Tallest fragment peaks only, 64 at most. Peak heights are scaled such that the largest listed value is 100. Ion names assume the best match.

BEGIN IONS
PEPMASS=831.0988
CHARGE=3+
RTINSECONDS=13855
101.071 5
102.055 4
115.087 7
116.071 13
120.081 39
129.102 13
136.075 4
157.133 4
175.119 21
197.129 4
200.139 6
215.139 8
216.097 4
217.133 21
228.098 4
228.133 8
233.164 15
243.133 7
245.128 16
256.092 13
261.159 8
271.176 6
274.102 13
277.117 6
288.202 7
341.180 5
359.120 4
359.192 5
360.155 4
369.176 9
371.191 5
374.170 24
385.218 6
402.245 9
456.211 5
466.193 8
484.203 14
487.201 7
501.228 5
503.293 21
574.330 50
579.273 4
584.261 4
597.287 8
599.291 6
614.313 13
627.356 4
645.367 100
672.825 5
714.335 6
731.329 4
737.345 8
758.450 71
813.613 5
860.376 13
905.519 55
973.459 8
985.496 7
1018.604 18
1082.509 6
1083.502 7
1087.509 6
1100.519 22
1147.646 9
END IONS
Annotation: immonium Q = 101.071, immonium E = 102.055, immonium F = 120.081, y1 = 175.119, TL-H2O internal = 197.129, LN-CO internal = 200.139, TL internal = 215.139, TN internal = 216.097, PF-CO internal = 217.133, LN internal = 228.133, LF-CO internal = 233.164, EL internal = 243.133, PF internal = 245.128, b3-H2O = 256.092, LF internal = 261.159, y2-NH3 = 271.176, b3 = 274.102, FE internal = 277.117, y2 = 288.202, QDD internal = 359.120, DPF internal = 360.155, b4-H2O = 369.176, PFE internal = 374.170, y3-NH3 = 385.218, y3 = 402.245, b5-NH3 = 484.203, b5 = 501.228, y4 = 503.293, y5 = 574.330, b6-NH3 = 597.287, b11^2 = 599.291, b6 = 614.313, y6-H2O = 627.356, y6 = 645.367, b12^2 = 672.825, b13^2 = 737.345, y7 = 758.450, y8 = 905.519, b9 = 985.496, y9 = 1018.604, b10-H2O = 1082.509, b10-NH3 = 1083.502, b10 = 1100.519, y10 = 1147.646
Assignment: N(deam)GTLNIKQDDPFELFIAATNIR (confidence 0.99)
Formula: C111H175N29O36
Theoretical neutral mass: 2490.2755 Da
Mass error: -0.4 ppm
Matched intensity: 84%
From protein: RNA cytidine acetyltransferase (NAT10, Q9H0A0)
Location: 82-103
Taxon: Homo sapiens
Observed mass: 2490.275 Da
Order not fixed by the main ion series: N1-T3, L4-N5, K7-D9

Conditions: Sample species: Homo sapiens. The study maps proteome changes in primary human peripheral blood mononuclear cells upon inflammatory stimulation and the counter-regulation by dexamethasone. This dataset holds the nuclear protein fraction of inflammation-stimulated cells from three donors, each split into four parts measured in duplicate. Sample conditions: material: peripheral blood mononuclear cells; treatment: inflammatory stimulation; extract: nuclear proteins; method: Q Exactive LC-MS/MS. Peptides were produced with trypsin as the protease. Method used for fragmentation: HCD.